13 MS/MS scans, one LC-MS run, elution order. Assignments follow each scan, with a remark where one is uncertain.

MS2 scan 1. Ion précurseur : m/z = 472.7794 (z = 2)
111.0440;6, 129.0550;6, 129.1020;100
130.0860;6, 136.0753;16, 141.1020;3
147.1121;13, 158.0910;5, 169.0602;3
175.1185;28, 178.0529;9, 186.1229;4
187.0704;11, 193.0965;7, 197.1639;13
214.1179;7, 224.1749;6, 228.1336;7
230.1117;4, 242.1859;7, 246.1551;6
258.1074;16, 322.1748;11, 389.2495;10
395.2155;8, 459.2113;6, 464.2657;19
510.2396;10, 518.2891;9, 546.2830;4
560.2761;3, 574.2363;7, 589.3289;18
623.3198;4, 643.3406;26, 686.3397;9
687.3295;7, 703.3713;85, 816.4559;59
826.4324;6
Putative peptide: KLNAETLR, 99%
Calculated mass: 943.5451 Da
Explained intensity: 45%
Measured neutral mass: 943.544 Da
Peak annotations:
y1 175.1185
y3 389.2495
y4 518.2891
y5 589.3289
y6 703.3713
y7 816.4559
b2 242.1859
y1-NH3 158.0910
y6-NH3 686.3397
b2-H2O 224.1749
prec-NH3²⁺ 464.2657
LN internal 228.1336

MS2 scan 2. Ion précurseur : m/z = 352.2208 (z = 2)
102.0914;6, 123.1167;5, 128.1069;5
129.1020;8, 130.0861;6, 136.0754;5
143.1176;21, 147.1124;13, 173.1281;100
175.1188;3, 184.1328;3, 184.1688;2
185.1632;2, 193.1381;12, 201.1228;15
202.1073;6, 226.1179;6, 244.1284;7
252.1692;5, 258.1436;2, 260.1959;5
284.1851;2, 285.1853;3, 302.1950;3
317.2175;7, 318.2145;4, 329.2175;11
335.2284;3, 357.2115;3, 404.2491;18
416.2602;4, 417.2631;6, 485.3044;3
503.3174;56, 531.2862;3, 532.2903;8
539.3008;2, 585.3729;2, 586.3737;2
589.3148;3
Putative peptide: SIVSGIK, 90%
Calculated mass: 702.4276 Da
Explained intensity: 65%
Measured neutral mass: 702.427 Da
Peak annotations:
y1 147.1124
y2 260.1959
y3 317.2175
y4 404.2491
y5 503.3174
b2 201.1228
y1-H2O 129.1020
y1-NH3 130.0861
y5-H2O 485.3044
a2 173.1281
VSG-H2O internal 226.1179
VSG internal 244.1284
SGI internal 258.1436
IVSG internal 357.2115

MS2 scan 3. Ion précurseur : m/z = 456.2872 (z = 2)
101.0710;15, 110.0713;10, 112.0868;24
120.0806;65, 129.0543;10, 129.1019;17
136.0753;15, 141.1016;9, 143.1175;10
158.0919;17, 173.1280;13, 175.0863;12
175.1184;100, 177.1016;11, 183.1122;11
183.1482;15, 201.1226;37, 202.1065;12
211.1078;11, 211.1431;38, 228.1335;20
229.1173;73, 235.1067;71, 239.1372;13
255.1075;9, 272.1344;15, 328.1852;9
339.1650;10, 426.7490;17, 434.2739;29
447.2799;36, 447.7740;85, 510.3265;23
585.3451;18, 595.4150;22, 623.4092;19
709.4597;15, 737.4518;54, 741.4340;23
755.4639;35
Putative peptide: none found
Measured neutral mass: 910.560 Da

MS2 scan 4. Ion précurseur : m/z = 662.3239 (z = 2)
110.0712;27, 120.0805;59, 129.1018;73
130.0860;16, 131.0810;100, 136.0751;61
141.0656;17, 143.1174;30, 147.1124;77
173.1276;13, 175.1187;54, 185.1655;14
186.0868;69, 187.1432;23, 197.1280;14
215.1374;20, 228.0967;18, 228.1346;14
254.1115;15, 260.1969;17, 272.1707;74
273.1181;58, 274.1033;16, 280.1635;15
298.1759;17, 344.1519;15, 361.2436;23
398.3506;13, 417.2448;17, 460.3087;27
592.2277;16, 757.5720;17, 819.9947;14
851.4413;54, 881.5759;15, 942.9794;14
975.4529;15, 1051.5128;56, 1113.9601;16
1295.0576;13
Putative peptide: unassigned
Measured neutral mass: 1322.633 Da

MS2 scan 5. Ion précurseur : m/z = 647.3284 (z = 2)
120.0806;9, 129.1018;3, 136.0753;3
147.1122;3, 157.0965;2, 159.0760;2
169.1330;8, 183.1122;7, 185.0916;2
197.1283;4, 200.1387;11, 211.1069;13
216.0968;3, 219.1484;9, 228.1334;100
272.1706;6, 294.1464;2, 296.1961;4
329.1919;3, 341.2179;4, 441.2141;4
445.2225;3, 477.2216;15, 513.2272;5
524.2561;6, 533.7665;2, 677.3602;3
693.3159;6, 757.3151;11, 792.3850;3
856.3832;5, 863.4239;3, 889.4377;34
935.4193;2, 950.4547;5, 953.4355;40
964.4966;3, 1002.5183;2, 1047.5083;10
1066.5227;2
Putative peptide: LNIPVSNDFM[+15.9949]K, 98%
Calculated mass: 1292.6435 Da
Explained intensity: 81%
Measured neutral mass: 1292.642 Da
Peak annotations:
y1 147.1122
y2 294.1464
y3 441.2141
y6 757.3151
y7 856.3832
y8 953.4355
y8²⁺ 477.2216
y9 1066.5227
y9²⁺ 533.7665
b2 228.1334
b3 341.2179
y1-H2O 129.1018
y6-CH4SO 693.3159
y7-CH4SO 792.3850
y8-CH4SO 889.4377
y8-H2O 935.4193
y8-CH4SO²⁺ 445.2225
y9-CH4SO 1002.5183
b2-NH3 211.1069
a2 200.1387
PV-CO internal 169.1330
PV internal 197.1283
PVSND internal 513.2272
imm. F 120.0806

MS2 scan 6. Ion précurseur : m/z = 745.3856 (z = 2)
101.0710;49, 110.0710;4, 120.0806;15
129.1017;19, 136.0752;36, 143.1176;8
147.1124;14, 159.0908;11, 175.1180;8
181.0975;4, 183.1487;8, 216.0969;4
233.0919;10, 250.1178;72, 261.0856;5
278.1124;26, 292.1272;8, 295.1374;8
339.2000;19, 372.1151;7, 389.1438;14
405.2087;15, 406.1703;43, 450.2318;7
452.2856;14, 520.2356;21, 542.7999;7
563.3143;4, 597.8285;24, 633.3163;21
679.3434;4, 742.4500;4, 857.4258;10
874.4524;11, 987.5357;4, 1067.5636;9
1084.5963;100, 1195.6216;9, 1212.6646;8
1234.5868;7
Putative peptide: NYQPLQLIDNGSK, 99%
Calculated mass: 1488.7573 Da
Explained intensity: 83%
Measured neutral mass: 1488.757 Da
Peak annotations:
y1 147.1124
y4 405.2087
y5 520.2356
y6 633.3163
y8 874.4524
y9 987.5357
y10 1084.5963
y10²⁺ 542.7999
y11 1212.6646
b2 278.1124
b3 406.1703
y1-H2O 129.1017
y8-NH3 857.4258
y11-NH3 1195.6216
y11-H2O²⁺ 597.8285
b2-NH3 261.0856
b3-NH3 389.1438
b9-H2O 1067.5636
a2 250.1178
YQ internal 292.1272
QPL internal 339.2000
PLQL internal 452.2856
imm. Q 101.0710
imm. Y 136.0752

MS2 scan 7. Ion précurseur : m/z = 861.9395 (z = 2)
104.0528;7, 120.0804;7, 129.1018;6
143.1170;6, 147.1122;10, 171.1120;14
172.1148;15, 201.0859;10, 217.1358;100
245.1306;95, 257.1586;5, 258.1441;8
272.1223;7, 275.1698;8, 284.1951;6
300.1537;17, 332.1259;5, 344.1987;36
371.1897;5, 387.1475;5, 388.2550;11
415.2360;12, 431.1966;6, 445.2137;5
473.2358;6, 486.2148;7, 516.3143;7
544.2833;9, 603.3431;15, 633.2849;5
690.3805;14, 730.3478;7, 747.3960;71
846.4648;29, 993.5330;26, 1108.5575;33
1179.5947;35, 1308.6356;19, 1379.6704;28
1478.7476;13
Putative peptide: MIVAEADFVGSSQLQK, 99%
Calculated mass: 1721.8658 Da
Explained intensity: 93%
Measured neutral mass: 1721.864 Da
Peak annotations:
y1 147.1122
y2 275.1698
y3 388.2550
y4 516.3143
y5 603.3431
y6 690.3805
y7 747.3960
y8 846.4648
y9 993.5330
y10 1108.5575
y11 1179.5947
y12 1308.6356
y13 1379.6704
y14 1478.7476
b2 245.1306
b3 344.1987
b4 415.2360
b5 544.2833
b7 730.3478
y1-H2O 129.1018
y2-H2O 257.1586
y2-NH3 258.1441
a2 217.1358
VA-CO internal 143.1170
VA internal 171.1120
AE internal 201.0859
AEA internal 272.1223
IVA internal 284.1951
VAE internal 300.1537
VAEA internal 371.1897
AEAD internal 387.1475
imm. M 104.0528
imm. F 120.0804

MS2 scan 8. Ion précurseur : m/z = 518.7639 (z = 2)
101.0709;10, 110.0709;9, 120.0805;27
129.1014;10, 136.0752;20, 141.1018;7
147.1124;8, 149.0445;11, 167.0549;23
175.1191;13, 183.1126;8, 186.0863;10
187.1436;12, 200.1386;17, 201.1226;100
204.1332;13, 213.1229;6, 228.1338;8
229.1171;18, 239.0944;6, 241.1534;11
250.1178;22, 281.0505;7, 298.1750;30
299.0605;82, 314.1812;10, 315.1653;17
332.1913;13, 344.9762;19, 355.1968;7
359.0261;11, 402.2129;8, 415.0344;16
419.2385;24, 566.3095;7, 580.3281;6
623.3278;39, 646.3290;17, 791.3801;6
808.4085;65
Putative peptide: DIGQGFPFR, 95%
Calculated mass: 1035.5138 Da
Explained intensity: 43%
Measured neutral mass: 1035.513 Da
Peak annotations:
y1 175.1191
y3 419.2385
y4 566.3095
y5 623.3278
y7 808.4085
b2 229.1171
y3-NH3 402.2129
y7-NH3 791.3801
a2 201.1226
GQ internal 186.0863
imm. Q 101.0709
imm. F 120.0805

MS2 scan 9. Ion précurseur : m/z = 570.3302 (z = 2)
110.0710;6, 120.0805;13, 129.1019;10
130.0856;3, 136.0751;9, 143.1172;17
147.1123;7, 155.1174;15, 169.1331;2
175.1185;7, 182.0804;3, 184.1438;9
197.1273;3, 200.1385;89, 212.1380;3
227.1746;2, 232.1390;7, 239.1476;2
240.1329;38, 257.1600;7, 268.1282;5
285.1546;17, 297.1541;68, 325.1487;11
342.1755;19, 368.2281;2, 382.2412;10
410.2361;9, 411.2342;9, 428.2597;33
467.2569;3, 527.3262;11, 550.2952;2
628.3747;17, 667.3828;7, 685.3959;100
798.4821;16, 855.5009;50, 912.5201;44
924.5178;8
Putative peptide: unknown
Measured neutral mass: 1138.646 Da

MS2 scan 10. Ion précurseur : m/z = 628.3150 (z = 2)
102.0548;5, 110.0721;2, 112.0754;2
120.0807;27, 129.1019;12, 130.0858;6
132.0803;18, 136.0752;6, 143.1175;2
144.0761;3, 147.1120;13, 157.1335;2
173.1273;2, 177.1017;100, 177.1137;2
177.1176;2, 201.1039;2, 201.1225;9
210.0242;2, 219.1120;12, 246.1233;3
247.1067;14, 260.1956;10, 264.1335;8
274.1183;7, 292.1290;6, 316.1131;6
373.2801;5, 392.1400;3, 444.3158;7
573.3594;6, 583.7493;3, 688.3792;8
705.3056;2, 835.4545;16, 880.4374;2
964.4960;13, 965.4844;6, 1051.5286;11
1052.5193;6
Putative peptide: no confident match
Measured neutral mass: 1254.615 Da

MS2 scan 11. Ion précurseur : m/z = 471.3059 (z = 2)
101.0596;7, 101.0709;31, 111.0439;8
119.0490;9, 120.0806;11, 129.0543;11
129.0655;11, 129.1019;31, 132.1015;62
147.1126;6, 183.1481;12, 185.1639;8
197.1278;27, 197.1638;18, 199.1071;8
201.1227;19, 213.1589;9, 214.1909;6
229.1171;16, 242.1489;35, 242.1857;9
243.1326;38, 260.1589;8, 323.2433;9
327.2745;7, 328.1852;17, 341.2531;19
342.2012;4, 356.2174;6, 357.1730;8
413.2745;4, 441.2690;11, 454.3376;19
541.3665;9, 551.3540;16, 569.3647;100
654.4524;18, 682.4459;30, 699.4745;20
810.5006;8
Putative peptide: KIVLDLQL, 95%
Calculated mass: 940.5957 Da
Explained intensity: 73%
Measured neutral mass: 940.597 Da
Peak annotations:
y1 132.1015
y2 260.1589
b2 242.1857
b3 341.2531
b4 454.3376
b5 569.3647
b6 682.4459
b7 810.5006
y2-H2O 242.1489
y2-NH3 243.1326
y3-NH3 356.2174
b3-H2O 323.2433
b5-H2O 551.3540
a2 214.1909
a5 541.3665
a6 654.4524
IV-CO internal 185.1639
LD-CO internal 201.1227
IV internal 213.1589
LD internal 229.1171
VLD internal 328.1852
LDL internal 342.2012
DLQ internal 357.1730
IVLD internal 441.2690
imm. Q 101.0709

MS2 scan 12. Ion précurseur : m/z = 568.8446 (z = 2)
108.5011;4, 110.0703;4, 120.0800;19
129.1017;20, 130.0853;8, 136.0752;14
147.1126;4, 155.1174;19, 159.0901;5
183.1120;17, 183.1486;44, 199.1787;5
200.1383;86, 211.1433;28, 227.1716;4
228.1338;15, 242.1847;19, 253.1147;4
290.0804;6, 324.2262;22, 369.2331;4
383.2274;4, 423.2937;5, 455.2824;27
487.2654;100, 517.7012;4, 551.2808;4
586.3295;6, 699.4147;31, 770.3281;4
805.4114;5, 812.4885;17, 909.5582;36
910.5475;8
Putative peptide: NLPLLVPGWK, 95%
Calculated mass: 1135.6754 Da
Explained intensity: 75%
Measured neutral mass: 1135.675 Da
Peak annotations:
y1 147.1126
y4 487.2654
y5 586.3295
y6 699.4147
y7 812.4885
y8 909.5582
y8²⁺ 455.2824
b2 228.1338
y1-H2O 129.1017
y1-NH3 130.0853
a2 200.1383
LP-CO internal 183.1486
LP internal 211.1433
LPL internal 324.2262
PLLV internal 423.2937
imm. W 159.0901

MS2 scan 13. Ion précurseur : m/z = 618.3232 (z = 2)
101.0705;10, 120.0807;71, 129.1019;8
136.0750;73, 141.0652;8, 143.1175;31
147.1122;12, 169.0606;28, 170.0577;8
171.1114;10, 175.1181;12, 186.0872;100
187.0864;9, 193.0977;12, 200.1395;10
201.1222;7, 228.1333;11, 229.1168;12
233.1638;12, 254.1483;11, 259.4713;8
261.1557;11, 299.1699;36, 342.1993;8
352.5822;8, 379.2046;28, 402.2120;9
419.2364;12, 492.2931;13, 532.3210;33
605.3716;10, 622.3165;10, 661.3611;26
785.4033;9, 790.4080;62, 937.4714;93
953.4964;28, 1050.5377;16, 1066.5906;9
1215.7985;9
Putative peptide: ANLFEELPFR, 99%
Calculated mass: 1234.6346 Da
Explained intensity: 56%
Measured neutral mass: 1234.632 Da
Peak annotations:
y1 175.1181
y3 419.2364
y4 532.3210
y5 661.3611
y6 790.4080
y7 937.4714
b2 186.0872
b3 299.1699
y3-NH3 402.2120
b2-NH3 169.0606
NL-CO internal 200.1395
NL internal 228.1333
imm. F 120.0807

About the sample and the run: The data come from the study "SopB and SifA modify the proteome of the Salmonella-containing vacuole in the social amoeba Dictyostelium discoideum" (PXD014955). Species listed for the study: Dictyostelium discoideum and Salmonella enterica subsp. enterica serovar Typhimurium str. 14028S. Sample details: fraction: gel slice 7. The peptides come from proteins digested with trypsin. Instrument and fragmentation method: Q Exactive, HCD.